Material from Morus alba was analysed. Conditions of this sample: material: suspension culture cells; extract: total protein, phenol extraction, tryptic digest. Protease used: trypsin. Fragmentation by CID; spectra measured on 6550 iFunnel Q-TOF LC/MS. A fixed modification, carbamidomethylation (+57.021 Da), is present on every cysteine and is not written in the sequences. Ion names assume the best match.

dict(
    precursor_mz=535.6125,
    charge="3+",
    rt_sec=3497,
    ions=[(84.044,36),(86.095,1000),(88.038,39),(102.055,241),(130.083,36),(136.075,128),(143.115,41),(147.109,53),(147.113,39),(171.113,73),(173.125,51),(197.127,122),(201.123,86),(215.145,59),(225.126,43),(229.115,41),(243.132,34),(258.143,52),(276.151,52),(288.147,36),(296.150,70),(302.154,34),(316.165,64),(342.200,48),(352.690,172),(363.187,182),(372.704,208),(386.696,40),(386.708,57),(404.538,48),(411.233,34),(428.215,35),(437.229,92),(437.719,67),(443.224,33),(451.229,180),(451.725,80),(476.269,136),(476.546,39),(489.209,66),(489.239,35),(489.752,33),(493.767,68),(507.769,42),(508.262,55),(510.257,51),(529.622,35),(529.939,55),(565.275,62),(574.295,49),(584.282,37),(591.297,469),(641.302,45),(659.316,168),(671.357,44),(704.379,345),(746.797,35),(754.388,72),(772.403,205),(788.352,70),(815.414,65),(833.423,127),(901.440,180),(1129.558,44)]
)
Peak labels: 147.113 -> y1 +K, 276.151 -> y2 +E, 363.187 -> y3 +S, 476.269 -> y4 +L, 591.297 -> y5 +D, 296.150 -> y5++, 704.379 -> y6 +L, 352.690 -> y6++, 833.423 -> y7 +E, 489.209 -> b4, 659.316 -> b6 +LG, 772.403 -> b7 +L, 386.708 -> b7++, 901.440 -> b8 +E, 451.229 -> b8++, 507.769 -> b9++ +L, 1129.558 -> b10 +D, 565.275 -> b10++, 258.143 -> y2-H2O, 815.414 -> y7-H2O, 584.282 -> b5-H2O, 641.302 -> b6-H2O, 754.388 -> b7-H2O, 529.939 -> precursor-NH3+++, 171.113 -> internal LG, 201.123 -> internal SL, 243.132 -> internal LE, 342.200 -> internal LDL, 84.044 -> immonium E-H2O, 86.095 -> immonium L/I, 102.055 -> immonium E, 136.075 -> immonium Y
Proposed peptide: YTHSLGLELDLSEK - 99%
Error: +3.9 ppm | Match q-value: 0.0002 | From protein: Glutaredoxin-dependent peroxiredoxin (L484_001936, W9SEV0) | Position in protein: 108-121 | Observed mass: 1603.816 Da | Order taken from the database: Y1-S4, L5-G6